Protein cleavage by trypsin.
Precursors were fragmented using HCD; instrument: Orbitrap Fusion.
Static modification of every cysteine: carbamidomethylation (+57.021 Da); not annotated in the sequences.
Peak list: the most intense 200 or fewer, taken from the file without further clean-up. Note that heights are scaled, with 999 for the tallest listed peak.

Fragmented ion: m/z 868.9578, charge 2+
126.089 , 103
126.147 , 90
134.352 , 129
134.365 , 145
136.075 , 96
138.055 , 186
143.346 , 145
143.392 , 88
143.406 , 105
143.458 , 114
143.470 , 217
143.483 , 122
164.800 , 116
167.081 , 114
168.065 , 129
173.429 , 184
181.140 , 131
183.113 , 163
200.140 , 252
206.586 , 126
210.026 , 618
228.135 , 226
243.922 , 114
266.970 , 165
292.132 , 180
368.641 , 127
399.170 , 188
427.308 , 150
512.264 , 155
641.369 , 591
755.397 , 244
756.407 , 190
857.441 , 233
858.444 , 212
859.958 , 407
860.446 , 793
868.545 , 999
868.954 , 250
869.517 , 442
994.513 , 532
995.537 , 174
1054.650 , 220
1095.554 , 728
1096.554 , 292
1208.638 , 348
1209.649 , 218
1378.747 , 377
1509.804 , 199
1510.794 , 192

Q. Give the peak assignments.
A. imm(Y) 136.075; y1 181.140; a2 200.140; b2 228.135; b4-17 399.170; y5 641.369; y13(2+) 755.397; y7 857.441; y7 13C 858.444; p-18(2+) 859.958; p-17(2+) 860.446; y8 994.513; y9 1095.554; y9 13C 1096.554; y10 1208.638; y10 13C 1209.649; y12 1378.747

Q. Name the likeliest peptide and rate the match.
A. QVMGLITHTDSPYIR(+6)
Probability correct: 0.99

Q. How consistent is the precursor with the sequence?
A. We calculate m/z 868.9584, so the error is -0.7 ppm.

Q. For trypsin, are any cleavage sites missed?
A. None were missed.